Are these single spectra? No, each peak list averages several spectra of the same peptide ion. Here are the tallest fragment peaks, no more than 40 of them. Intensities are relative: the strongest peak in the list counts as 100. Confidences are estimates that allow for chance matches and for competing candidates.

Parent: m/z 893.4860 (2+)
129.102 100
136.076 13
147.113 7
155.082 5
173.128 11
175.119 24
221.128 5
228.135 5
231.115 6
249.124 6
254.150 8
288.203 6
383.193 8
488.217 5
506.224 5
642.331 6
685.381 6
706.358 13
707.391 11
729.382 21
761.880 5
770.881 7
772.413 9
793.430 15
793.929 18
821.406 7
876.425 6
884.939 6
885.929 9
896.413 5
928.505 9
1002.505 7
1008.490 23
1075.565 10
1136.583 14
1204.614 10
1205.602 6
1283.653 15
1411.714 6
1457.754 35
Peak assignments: a2 173.128, y1 175.119, int. AGV 228.135, int. PGV 254.150, int. PGVE 383.193, y6 685.381, y14^2+ 729.382, y7 772.413, y15^2+ 793.430, y15^2+ iso1 793.929, y9 928.505, y10 1075.565, y11 1204.614, y11 iso1 1205.602, y14 1457.754
Best match: SIKPGVEFGVSPAGVWR
Assignment confidence: 0.99
Close rivals: n/a
Modifications: none | Elemental formula: C83H128N22O22 | Backbone bonds with an ion: 8 of 16 | Source protein: Glycosyl hydrolase DigH (digH, P64426) | Protein positions: 284-300 | Protein's organism: Escherichia coli | Order not shown by the fragments: S1-I2, P4-V6, G9-V10, P12-W16

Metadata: organism=Escherichia coli. Note that fragmentation was by HCD.